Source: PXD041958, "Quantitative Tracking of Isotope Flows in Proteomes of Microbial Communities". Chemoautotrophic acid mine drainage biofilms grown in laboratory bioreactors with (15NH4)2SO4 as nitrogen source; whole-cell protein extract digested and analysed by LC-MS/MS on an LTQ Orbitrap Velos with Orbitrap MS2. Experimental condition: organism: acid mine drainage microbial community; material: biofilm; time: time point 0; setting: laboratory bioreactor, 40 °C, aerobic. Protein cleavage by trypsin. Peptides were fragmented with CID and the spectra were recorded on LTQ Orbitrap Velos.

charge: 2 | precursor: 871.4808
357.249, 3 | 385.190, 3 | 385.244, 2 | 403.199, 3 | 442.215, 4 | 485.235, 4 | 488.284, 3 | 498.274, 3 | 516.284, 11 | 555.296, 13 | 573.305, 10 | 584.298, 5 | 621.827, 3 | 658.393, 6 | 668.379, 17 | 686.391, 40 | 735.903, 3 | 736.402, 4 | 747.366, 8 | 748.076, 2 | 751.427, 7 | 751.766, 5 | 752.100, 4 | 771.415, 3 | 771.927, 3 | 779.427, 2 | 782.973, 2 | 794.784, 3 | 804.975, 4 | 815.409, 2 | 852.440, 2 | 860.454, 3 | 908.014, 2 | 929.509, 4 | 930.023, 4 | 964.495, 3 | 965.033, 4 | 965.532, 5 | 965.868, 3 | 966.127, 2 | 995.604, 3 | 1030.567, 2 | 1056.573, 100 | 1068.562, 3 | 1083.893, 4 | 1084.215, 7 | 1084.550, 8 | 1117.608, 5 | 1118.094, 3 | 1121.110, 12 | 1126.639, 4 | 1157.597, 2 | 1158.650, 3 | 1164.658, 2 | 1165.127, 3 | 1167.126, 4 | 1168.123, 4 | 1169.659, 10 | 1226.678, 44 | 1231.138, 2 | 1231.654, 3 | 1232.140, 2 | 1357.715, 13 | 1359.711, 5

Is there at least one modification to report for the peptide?
No modifications to list.

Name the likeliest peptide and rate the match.
LSALMGLPVLYVLTHD (high, 99%)

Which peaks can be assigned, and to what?
357.249 a4
385.244 b4
403.199 int. SALM
485.235 y4
498.274 b5-H2O
516.284 b5
555.296 b6-H2O
573.305 b6
584.298 y5
658.393 a7
668.379 b7-H2O
686.391 b7
735.903 y13++
736.402 y13++ isotope
747.366 y6
771.415 y14++
860.454 y7
995.604 b10
1056.573 y9
1158.650 b11
1169.659 y10
1226.678 y11
1357.715 y12

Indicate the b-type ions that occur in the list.
b4, b5, b6, b7, b10 and b11.

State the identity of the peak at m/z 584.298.
m/z 584.298: y5, the last 5 residues (VLTHD), charge 1+.

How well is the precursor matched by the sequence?
Theoretical m/z 871.4815; mass error -0.8 ppm.

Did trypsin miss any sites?
It has none.